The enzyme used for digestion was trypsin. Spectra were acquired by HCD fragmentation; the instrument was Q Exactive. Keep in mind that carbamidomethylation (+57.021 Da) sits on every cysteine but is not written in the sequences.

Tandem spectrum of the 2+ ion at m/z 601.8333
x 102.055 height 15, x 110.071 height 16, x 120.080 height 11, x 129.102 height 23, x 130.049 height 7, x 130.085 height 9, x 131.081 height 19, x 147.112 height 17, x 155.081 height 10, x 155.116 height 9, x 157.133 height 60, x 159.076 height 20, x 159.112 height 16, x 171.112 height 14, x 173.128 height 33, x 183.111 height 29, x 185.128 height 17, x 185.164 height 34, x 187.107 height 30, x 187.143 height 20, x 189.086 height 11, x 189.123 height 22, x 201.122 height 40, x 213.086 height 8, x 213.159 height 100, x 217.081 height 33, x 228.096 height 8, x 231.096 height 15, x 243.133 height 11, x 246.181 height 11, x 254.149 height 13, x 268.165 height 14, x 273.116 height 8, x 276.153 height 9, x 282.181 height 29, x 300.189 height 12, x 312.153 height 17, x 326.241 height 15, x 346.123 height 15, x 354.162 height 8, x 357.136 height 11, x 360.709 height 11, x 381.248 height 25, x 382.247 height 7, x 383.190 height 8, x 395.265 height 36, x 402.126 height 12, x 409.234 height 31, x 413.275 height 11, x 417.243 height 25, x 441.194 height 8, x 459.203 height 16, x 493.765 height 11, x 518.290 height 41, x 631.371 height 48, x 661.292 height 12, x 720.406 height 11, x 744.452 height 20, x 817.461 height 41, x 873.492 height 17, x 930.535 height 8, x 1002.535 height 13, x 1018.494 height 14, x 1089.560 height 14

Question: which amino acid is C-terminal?
K (lysine).

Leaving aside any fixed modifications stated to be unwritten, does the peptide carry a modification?
No reportable modification.

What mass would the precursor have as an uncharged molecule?
Neutral mass = 2 × (m/z − 1.00728) = 1201.652 Da.

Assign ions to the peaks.
y1 147.112
y2 246.181
y4 417.243
y5 518.290
y6 631.371
y7 744.452
y8 873.492
y9 1002.535
y10 1089.560
b2 201.122
b4 459.203
y1-H2O 129.102
y1-NH3 130.085
b2-H2O 183.111
b3-H2O 312.153
b4-H2O 441.194
a2 173.128
int TGN 273.116
int SEE 346.123
immonium E 102.055

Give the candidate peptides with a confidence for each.
LSEELLTGNVK [firm]